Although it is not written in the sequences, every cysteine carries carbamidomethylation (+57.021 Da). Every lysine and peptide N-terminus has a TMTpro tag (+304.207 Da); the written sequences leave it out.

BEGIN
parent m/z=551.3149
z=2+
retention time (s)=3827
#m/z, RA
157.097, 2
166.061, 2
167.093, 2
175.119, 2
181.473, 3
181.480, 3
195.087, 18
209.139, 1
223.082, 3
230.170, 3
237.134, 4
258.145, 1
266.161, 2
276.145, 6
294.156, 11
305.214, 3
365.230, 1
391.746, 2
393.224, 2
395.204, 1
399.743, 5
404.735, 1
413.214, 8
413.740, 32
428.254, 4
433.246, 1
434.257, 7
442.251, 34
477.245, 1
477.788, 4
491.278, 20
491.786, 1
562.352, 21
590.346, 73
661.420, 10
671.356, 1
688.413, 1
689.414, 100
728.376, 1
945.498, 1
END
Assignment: EGVVHGVT [99%]
PTMs: only the fixed ones | Formula: C42[13C]7H81N11[15N]2O15 | Monoisotopic mass: 1100.6151 Da | Error: +0.2 ppm | Bonds covered: 7 of 7 | Observed mass: 1100.615 Da | Peptide ends: one end was not made by the enzyme | Stretches of unproven order: none
Marked peaks:
* 689.414 = b4
* 590.346 = b3
* 442.251 = b6 2+
* 413.740 = b5 2+
* 562.352 = a3
* 491.278 = b2
* 195.087 = internal-HG
* 294.156 = internal-VHG
* 661.420 = a4
* 413.214 = y4
* 434.257 = b1
* 237.134 = internal-VH
* 305.214 = whole tag
* 167.093 = internal-HG-CO
* 157.097 = internal-GV
* 393.224 = internal-GVVH
* 395.204 = y4-H2O
* 491.786 = b7 2+
* 209.139 = internal-VH-CO
* 258.145 = y3-H2O
* 404.735 = b5-H2O 2+
* 433.246 = b6-H2O 2+

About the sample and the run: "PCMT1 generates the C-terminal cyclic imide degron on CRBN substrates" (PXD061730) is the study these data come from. Organisms in this study: Homo sapiens and Mus musculus. Conditions of this sample: run type: fraction series; material: hippocampus; tmt channels: wild type and Crbn knockout mice (4 each); fraction: 4. The proteins were cleaved with trypsin. These are HCD spectra acquired on Orbitrap Eclipse.